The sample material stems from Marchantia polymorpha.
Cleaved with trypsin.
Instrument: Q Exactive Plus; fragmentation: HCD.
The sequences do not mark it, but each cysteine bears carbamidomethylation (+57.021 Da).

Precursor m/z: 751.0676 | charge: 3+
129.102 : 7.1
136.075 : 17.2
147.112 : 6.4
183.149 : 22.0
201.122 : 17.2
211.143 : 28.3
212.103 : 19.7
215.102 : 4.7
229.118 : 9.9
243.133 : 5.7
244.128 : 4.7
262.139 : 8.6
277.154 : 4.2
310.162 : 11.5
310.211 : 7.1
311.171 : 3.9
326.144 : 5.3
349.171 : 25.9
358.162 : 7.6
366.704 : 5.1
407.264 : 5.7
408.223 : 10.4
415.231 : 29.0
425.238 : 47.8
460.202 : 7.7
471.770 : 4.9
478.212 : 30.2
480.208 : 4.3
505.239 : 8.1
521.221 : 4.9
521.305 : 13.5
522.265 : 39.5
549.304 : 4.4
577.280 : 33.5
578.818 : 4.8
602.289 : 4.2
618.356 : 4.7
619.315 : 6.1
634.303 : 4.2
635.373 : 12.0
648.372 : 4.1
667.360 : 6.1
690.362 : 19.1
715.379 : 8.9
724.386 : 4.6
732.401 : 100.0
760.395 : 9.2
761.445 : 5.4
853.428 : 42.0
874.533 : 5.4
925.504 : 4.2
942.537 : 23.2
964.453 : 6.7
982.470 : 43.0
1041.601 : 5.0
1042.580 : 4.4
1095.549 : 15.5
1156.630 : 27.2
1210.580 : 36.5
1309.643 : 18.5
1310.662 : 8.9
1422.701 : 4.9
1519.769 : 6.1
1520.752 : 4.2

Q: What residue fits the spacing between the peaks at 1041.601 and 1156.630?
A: The peaks are 115.029 apart, matching aspartate (D) with residue mass 115.027.

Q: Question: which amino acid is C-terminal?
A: K (lysine).

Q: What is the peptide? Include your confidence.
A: NPNPVPIPLVDIEYLVESDK
ID confidence: good, 95%

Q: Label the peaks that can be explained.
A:
mz,ion
732.40,b7
425.24,PLVD internal
982.47,y8
853.43,y7
522.27,b5
1210.58,y10
577.28,y5
478.21,y4
211.14,PI internal
1156.63,b11
349.17,y3
942.54,b9
183.15,PI-CO internal
212.10,b2
690.36,y6
1309.64,y11
136.08,immonium Y
201.12,DI-CO internal
1095.55,y9
635.37,PIPLVD internal
408.22,PNPV internal
229.12,DI internal
760.40,y13 2+
715.38,b7-NH3
262.14,y2
505.24,b5-NH3
460.20,y4-H2O
358.16,DIE internal
310.21,VPI internal
129.10,y1-H2O
964.45,y8-H2O
147.11,y1
619.32,b6
1519.77,y13
667.36,PLVDIE internal
243.13,IE internal
407.26,PVPI internal
326.14,b3
1041.60,b10
521.22,DIEY internal
244.13,y2-H2O
215.10,VD internal
618.36,PNPVPI internal
277.15,YL internal
925.50,b9-NH3
602.29,b6-NH3
311.17,NPV internal

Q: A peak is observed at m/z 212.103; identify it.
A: Ion b2 is the peak at m/z 212.103: the first 2 residues (NP), charge 1+.

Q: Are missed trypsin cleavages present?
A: None.

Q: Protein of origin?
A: Water stress and hypersensitive response domain-containing protein (AXG93_4689s1100, A0A176WL85), residues 75 to 94; number of other genes with the same peptide: 1.

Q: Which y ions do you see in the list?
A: y1, y2, y3, y4, y5, y6, y7, y8, y9, y10, y11 and y13.